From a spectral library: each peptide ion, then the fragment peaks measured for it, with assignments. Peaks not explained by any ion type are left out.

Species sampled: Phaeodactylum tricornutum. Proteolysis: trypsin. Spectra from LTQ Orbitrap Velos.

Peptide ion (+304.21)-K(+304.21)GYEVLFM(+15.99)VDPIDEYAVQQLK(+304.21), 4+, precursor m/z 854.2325
101.071	3	immonium Q
136.076	36	immonium Y
228.134	6	int. VQ
245.076	9	int. DE
257.124	7	int. QQ
305.210	5	whole tag
326.171	19	int. DPI
362.137	4	int. M(+15.99)VD
410.762	4	y4^2+
441.198	5	int. DPID
451.315	49	y1
455.213	16	int. PIDE
543.824	4	b4^2+
564.399	39	y2
593.354	9	b5^2+
649.896	16	b6^2+
675.432	10	y3-NH3
689.309	4	int. PIDEYA
692.458	31	y3
723.433	14	b7^2+
796.951	18	b8^2+
803.492	14	y4-NH3
820.516	31	y4
846.483	22	b9^2+
903.997	100	b10^2+
919.584	20	y5
952.520	5	b11^2+
953.028	6	b11^2+ iso1
990.627	11	y6
1009.067	21	b12^2+
1066.576	12	b13^2+
1131.100	40	b14^2+
1153.686	3	y7
1212.631	13	b15^2+
1248.146	16	b16^2+
1297.679	3	b17^2+
1298.179	8	b17^2+ iso1
1397.761	4	y9
Chance of being right: 0.90

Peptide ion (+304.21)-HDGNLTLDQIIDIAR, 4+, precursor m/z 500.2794
101.071	12	immonium Q
175.119	8	y1
201.124	4	int. LD-CO
215.140	4	int. LT
229.117	11	int. LD
229.134	3	y2-NH3
244.093	9	int. DQ
246.157	4	y2
294.179	5	y5^2+
312.157	4	int. TLD-H2O
330.166	4	int. TLD
357.177	4	int. LDQ
359.240	30	y3
364.684	24	b4^2+
405.744	4	y7-H2O^2+
421.225	39	b5^2+
442.270	7	b1
457.238	3	y4-NH3
462.744	75	b6-H2O^2+
471.749	44	b6^2+
474.267	80	y4
519.286	15	b7-H2O^2+
528.291	13	b7^2+
557.294	6	b2
576.799	5	b8-H2O^2+
577.306	5	b8-H2O^2+ iso1
585.804	72	b8^2+
587.351	100	y5
640.827	5	b9-H2O^2+
641.323	6	b9-NH3^2+
649.834	36	b9^2+
700.437	24	y6
728.357	10	b4
811.467	4	y7-NH3
828.488	3	y7
841.440	8	b5
924.476	5	b6-H2O
942.493	5	b6
1055.568	3	b7
1170.603	9	b8
1298.647	3	b9
Chance of being right: 0.99

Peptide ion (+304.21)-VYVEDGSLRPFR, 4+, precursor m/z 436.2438
102.055	2	immonium E
112.087	1	immonium R-NH3
136.076	61	immonium Y
175.119	5	y1
201.123	3	int. SL
229.120	1	int. VE
235.144	17	int. YV-CO
263.139	5	int. YV
305.210	12	whole tag
344.716	1	y5^2+
376.283	5	a1
388.231	1	y6^2+
402.215	1	y3-NH3
404.278	55	b1
416.743	39	y7^2+
419.240	9	y3
465.746	1	y8-NH3^2+
474.257	27	y8^2+
529.772	9	y9-H2O^2+
538.778	100	y9^2+
558.316	2	y4-NH3
567.341	27	b2
579.309	2	y10-H2O^2+
588.312	57	y10^2+
660.841	2	y11-H2O^2+
661.334	2	y11-NH3^2+
666.406	2	b3
669.844	45	y11^2+
671.401	1	y5-NH3
815.455	2	y7-NH3
930.479	3	y8-NH3
1059.523	3	y9-NH3
Chance of being right: 0.99